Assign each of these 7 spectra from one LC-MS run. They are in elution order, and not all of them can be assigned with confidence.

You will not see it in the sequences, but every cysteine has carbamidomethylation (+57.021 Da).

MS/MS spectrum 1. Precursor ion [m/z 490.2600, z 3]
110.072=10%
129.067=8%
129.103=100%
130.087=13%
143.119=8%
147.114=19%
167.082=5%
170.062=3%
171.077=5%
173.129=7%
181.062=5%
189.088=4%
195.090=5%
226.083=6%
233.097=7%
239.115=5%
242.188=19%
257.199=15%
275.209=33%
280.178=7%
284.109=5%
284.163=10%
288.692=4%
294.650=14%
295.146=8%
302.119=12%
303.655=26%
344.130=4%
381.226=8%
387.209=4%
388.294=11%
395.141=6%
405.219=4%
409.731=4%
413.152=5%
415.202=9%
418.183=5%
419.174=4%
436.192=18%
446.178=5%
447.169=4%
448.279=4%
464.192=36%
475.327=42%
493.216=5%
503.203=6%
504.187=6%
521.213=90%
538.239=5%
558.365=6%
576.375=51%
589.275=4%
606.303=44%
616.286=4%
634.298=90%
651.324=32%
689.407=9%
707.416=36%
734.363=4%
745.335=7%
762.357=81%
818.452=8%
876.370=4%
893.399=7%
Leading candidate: (-17.03)-QNTHGIQMTSIKK - very strong, 99%
Peak assignments: imm. H (110.072), y1-H2O (129.103), y1-NH3 (130.087), y1 (147.114), internal-TS-H2O (171.077), internal-TS (189.088), internal-HG (195.090), b2 (226.083), internal-MT (233.097), internal-TH (239.115), internal-IK (242.188), y2-H2O (257.199), y2 (275.209), y5-NH3^2+ (280.178), y5^2+ (288.692), y3 (388.294), y7-NH3^2+ (409.731), b4-H2O (446.178), b4-NH3 (447.169), b4 (464.192), y4 (475.327), a5 (493.216), b5-H2O (503.203), b5-NH3 (504.187), b5 (521.213), y5-H2O (558.365), y5 (576.375), b11-NH3^2+ (589.275), a6 (606.303), b6-H2O (616.286), b6 (634.298), y6-H2O (689.407), y6 (707.416), a7 (734.363), b7-NH3 (745.335), b7 (762.357), y7-NH3 (818.452), b8-NH3 (876.370), b8 (893.399)

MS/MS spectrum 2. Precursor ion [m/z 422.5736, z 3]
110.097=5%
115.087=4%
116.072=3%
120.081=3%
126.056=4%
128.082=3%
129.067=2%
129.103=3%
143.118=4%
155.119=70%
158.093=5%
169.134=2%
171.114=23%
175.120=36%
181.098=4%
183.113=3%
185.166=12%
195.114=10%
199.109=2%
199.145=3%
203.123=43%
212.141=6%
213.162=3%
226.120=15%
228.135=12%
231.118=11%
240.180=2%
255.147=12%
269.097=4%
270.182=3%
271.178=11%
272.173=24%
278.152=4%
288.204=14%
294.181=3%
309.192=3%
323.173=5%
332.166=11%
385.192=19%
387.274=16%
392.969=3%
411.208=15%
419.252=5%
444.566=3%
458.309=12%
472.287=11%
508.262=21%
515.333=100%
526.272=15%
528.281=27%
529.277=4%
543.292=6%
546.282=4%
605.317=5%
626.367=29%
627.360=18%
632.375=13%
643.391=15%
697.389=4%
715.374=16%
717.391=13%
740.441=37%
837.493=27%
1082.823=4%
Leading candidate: VMTPPPQGAVIR - very strong, 99%
Peak assignments: internal-GA (129.067), internal-AV-CO (143.118), y1-NH3 (158.093), internal-AV (171.114), y1 (175.120), internal-TP-H2O (181.098), internal-VI-CO (185.166), internal-PP (195.114), internal-TP (199.109), a2 (203.123), internal-VI (213.162), internal-PQ (226.120), internal-GAV (228.135), b2 (231.118), y2-NH3 (271.178), y2 (288.204), internal-PPQ (323.173), b3 (332.166), y3 (387.274), b4-H2O (411.208), y8^2+ (419.252), y4 (458.309), b5-H2O (508.262), y5 (515.333), b5 (526.272), b6-H2O (605.317), y6-NH3 (626.367), y6 (643.391), y7 (740.441), y8 (837.493)

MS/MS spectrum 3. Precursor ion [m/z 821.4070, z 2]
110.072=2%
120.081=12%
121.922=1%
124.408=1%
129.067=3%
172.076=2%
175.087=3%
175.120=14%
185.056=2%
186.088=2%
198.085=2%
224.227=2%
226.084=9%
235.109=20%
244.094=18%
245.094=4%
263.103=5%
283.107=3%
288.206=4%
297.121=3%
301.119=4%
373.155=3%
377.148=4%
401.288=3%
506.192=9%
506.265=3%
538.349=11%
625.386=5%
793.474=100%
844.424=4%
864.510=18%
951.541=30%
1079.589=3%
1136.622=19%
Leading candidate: DFNEGQSAPASHLIR - very strong, 99%
Peak assignments: imm. H (110.072), imm. F (120.081), y1 (175.120), internal-GQ (186.088), internal-NE-H2O (226.084), a2 (235.109), internal-NE (244.094), b2-H2O (245.094), b2 (263.103), internal-NEG-H2O (283.107), y2 (288.206), internal-NEG (301.119), b3 (377.148), y3 (401.288), b4 (506.192), y4 (538.349), y5 (625.386), y7 (793.474), y8 (864.510), y9 (951.541), y11 (1136.622)

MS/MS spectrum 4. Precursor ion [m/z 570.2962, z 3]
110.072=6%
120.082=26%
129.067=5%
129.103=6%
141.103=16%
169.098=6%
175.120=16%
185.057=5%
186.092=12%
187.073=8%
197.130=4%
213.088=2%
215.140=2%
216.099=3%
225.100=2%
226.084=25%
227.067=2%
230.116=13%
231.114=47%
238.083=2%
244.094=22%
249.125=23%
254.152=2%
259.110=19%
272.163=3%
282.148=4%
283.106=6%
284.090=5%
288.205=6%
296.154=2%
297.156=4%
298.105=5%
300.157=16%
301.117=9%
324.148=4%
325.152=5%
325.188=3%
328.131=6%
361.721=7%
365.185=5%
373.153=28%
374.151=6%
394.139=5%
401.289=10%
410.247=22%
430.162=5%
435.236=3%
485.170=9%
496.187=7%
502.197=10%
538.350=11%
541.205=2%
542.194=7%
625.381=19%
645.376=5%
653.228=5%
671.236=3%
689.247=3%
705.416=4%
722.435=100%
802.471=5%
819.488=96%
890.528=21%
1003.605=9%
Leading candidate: EFNEGQ(+0.98)IAPPSHLIR - strong, 95%
Peak assignments: imm. H (110.072), imm. F (120.082), internal-AP-CO (141.103), internal-AP (169.098), y1 (175.120), internal-EG (187.073), internal-NE-CO (216.099), internal-SH (225.100), internal-NE-H2O (226.084), internal-NE (244.094), a2 (249.125), b2-H2O (259.110), internal-PPS (282.148), internal-NEG-H2O (283.106), y2 (288.205), internal-GQ(+0.98)I (300.157), internal-NEG (301.117), y6^2+ (361.721), b3-H2O (373.153), y3 (401.289), y7^2+ (410.247), internal-NEGQ(+0.98) (430.162), internal-PSHL (435.236), b4-H2O (502.197), y4 (538.350), y5 (625.381), internal-PPSHLI (645.376), b6-NH3 (689.247), y6 (722.435), y7 (819.488), y8 (890.528), y9 (1003.605)

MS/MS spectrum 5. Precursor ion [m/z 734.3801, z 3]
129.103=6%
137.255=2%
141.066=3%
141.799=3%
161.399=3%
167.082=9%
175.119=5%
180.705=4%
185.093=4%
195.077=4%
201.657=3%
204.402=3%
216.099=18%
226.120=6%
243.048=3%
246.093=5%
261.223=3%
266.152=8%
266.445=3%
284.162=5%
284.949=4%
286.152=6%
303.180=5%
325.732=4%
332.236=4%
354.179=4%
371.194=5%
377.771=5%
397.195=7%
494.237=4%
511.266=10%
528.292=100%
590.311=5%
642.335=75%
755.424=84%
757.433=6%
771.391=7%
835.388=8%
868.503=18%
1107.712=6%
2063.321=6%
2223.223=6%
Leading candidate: MNSM(+15.99)NKLPSVSQLINPQQR - strong, 90%
Peak assignments: internal-PS-H2O (167.082), y1 (175.119), internal-PS (185.093), internal-SQ (216.099), internal-PQ (226.120), b2 (246.093), internal-PSV-H2O (266.152), internal-PSV (284.162), y2-NH3 (286.152), y2 (303.180), internal-PQQ (354.179), internal-PSVS (371.194), y4-NH3 (511.266), y4 (528.292), y5 (642.335), y6 (755.424), b14-H2O^2+ (771.391), b7 (835.388), y7 (868.503)

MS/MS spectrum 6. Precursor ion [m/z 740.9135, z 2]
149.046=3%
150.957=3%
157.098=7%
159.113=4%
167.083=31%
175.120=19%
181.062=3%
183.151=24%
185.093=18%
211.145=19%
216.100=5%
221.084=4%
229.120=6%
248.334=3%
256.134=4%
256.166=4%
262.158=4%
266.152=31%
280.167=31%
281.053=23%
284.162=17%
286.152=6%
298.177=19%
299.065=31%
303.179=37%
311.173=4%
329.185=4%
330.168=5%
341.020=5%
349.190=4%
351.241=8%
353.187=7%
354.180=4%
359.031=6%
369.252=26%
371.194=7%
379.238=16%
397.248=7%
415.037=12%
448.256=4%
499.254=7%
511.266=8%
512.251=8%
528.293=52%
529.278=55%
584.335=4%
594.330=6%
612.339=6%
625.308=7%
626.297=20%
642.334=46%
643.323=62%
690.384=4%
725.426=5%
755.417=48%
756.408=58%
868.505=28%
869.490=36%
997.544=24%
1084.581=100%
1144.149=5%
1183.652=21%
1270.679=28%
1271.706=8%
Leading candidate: LPSVSQLINPQ(+0.98)QR - moderate, 75% / LPSVSQLIN(+0.98)PQQR - very weak, 20%
The site of the modification is ambiguous.
Peak assignments for the leading candidate: internal-PS-CO (157.098), internal-PS-H2O (167.083), y1 (175.120), a2 (183.151), internal-PS (185.093), b2 (211.145), internal-SQ (216.100), internal-PSV-H2O (266.152), b3-H2O (280.167), internal-PSV (284.162), y2-NH3 (286.152), b3 (298.177), y2 (303.179), internal-SQL-H2O (311.173), internal-SQL (329.185), a4 (369.252), internal-PSVS (371.194), b4-H2O (379.238), b4 (397.248), internal-PSVSQ (499.254), y4-H2O (511.266), y4-NH3 (512.251), y4 (529.278), b6-H2O (594.330), b6 (612.339), y5-NH3 (626.297), y5 (643.323), b7 (725.426), y6 (756.408), y7 (869.490), y8 (997.544), y9 (1084.581), y10 (1183.652), y11 (1270.679)

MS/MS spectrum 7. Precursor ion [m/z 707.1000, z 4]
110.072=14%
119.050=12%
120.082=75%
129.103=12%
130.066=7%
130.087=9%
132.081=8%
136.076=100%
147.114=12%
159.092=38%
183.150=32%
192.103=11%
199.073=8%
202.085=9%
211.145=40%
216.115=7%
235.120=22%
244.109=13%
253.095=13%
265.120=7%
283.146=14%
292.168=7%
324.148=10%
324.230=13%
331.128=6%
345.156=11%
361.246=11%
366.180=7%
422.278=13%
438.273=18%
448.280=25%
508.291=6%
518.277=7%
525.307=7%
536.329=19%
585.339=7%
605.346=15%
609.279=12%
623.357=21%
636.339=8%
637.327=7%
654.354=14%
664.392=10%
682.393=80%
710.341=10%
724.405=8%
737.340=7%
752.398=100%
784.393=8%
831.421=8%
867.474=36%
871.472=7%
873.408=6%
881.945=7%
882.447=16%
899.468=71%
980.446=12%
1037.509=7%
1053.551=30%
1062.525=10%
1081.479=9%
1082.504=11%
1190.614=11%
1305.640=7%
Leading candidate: (+42.01)-GPLINSEFYTGWLDHWGQPHSTIK - strong, 90%
Peak assignments: imm. H (110.072), imm. F (120.082), y1-H2O (129.103), y1-NH3 (130.087), imm. Y (136.076), y1 (147.114), imm. W (159.092), internal-PL-CO (183.150), internal-NS (202.085), internal-PL (211.145), internal-GW-CO (216.115), internal-PH (235.120), internal-GW (244.109), internal-DH (253.095), internal-YT (265.120), b3-H2O (292.168), internal-HW (324.148), internal-PLI (324.230), internal-NSE (331.128), internal-TGW (345.156), y3 (361.246), internal-LDH (366.180), internal-PLIN (438.273), y4 (448.280), y9-H2O^2+ (518.277), internal-PLINS (525.307), y5 (585.339), internal-PLINSE (654.354), y6 (682.393), y14^2+ (831.421), y8 (867.474), y15^2+ (881.945), b8-H2O (882.447), y9 (1053.551), y10 (1190.614), y11 (1305.640)

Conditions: Sample from Homo sapiens. Peptides were generated by digestion with trypsin. Peptides were fragmented with HCD.